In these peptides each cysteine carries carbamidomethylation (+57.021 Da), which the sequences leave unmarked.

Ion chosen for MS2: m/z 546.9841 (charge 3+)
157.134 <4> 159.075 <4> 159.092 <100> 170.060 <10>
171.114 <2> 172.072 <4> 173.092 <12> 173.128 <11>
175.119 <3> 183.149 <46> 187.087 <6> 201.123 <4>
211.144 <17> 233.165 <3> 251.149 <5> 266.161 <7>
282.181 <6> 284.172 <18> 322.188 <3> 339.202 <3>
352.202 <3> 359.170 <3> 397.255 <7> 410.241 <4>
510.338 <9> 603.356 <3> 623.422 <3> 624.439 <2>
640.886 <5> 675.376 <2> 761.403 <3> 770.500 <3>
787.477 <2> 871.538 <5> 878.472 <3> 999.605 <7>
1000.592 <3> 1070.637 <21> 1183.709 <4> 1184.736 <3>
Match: TAWPIAGATFILLHK - 0.99
PTMs: none
Chemical formula: C80H123N19O18
Intensity explained: 79%
Precursor neutral mass: 1637.930 Da
Residues whose order the peaks leave open: T1-A2, G7-A8, H14-K15
Ion assignments: 159.092 W immonium | 173.092 b2 | 183.149 PI-CO internal | 211.144 PI internal | 251.149 LH internal | 266.161 y2-H2O | 282.181 PIA internal | 284.172 y2 | 339.202 PIAG internal | 359.170 b3 | 397.255 y3 | 410.241 PIAGA internal | 510.338 y4 | 623.422 y5 | 640.886 y12^2 | 770.500 y6 | 871.538 y7 | 999.605 y9 | 1070.637 y10 | 1183.709 y11

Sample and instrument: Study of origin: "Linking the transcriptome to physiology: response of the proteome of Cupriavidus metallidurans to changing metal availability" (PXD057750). Material from Cupriavidus metallidurans CH34 was analysed. Experimental condition: medium: Tris-buffered mineral salt medium with sodium gluconate. Protease: trypsin. The measurements used Orbitrap Exploris 480 as the mass spectrometer and HCD for fragmentation.